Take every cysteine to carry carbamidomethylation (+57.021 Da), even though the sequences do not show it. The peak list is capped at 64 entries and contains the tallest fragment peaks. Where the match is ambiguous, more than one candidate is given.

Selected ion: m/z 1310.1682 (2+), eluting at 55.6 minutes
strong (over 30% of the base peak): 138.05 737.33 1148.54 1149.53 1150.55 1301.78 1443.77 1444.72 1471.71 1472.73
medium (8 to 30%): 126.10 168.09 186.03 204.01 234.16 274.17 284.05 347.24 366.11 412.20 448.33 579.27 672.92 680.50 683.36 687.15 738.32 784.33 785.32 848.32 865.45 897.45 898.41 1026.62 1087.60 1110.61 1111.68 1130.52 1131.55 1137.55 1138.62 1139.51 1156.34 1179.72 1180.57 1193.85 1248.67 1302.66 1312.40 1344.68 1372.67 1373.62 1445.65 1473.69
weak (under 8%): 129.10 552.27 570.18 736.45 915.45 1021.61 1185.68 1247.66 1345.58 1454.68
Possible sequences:
1) RKAFCSFQIYAVPWQGTMTLSK [very strong]
Modified residues: only the fixed ones
Mass error: +3.1 ppm
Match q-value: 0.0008
Species: Homo sapiens
Residues whose order the peaks leave open: R1-F7, Q8-I9, Y10-A11, P13-W14, S21-K22
Ion assignments: 234.16: y(2) +SK | 347.24: y(3) +L | 448.33: y(4) +T | 579.27: y(5) +M | 680.50: y(6) +T | 737.33: y(7) +G | 865.45: y(8) +Q | 1148.54: y(10) +PW | 1247.66: y(11) +V | 897.45: b(7) | 1138.62: b(9) +QI | 1372.67: b(11) +YA | 1471.71: b(12) +V | 736.45: b(12)²⁺ | 1130.52: y(10)-H2O | 1454.68: b(12)-NH3 | 1110.61: a(9) | 1344.68: a(11) | 1443.77: a(12) | 738.32: y(7) M+1 | 898.41: b(7) M+1 | 1139.51: b(9) M+1 | 1149.53: y(10) M+1 | 1373.62: b(11) M+1 | 1472.73: b(12) M+1

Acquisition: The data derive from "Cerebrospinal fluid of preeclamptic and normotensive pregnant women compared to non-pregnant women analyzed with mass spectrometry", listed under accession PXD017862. The sample is from Homo sapiens. Sample details: material: cerebrospinal fluid; clinical group: non-pregnant. The protease here was trypsin. The fragmentation method was HCD, and the measurements were made on Orbitrap Fusion Lumos. Fragments were measured at unit resolution, so match them within 0.5 m/z.